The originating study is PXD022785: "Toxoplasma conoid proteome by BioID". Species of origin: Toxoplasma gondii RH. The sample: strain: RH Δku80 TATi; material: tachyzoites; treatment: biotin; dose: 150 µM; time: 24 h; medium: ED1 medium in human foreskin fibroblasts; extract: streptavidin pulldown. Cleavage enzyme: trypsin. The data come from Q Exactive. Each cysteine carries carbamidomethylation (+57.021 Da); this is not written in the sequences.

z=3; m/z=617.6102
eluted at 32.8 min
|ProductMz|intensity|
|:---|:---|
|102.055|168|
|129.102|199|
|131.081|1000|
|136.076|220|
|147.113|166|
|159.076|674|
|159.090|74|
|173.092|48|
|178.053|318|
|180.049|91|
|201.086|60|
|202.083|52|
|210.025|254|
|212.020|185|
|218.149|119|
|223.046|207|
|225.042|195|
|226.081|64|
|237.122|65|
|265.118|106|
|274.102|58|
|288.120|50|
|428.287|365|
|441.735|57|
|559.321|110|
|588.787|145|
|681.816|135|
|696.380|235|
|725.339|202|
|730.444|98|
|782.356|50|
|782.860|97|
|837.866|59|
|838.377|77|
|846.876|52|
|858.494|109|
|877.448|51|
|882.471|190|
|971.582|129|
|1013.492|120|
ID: SAENSGEYMWHMPLAK [99%]
PTMs: none
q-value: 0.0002
Order not fixed by the main ion series: S1-A2, G6-E7, P13-L14
Matched peaks: 102.055: imm(E), 129.102: y(1)-H2O+, 131.081: a(2)+, 136.076: imm(Y), 147.113: y(1)+, 159.076: b(2)+, 159.090: imm(W), 173.092: internal-AE-CO, 201.086: internal-AE, 202.083: internal-NS, 218.149: y(2)+, 274.102: internal-SGE, 288.120: b(3)+, 428.287: y(4)+, 441.735: y(7)++, 559.321: y(5)+, 588.787: y(9)++, 681.816: y(11)++, 696.380: y(6)+, 725.339: y(12)++, 782.356: y(13)++, 837.866: y(14)-H2O++, 838.377: y(14)-NH3++, 846.876: y(14)++, 882.471: y(7)+, 1013.492: y(8)+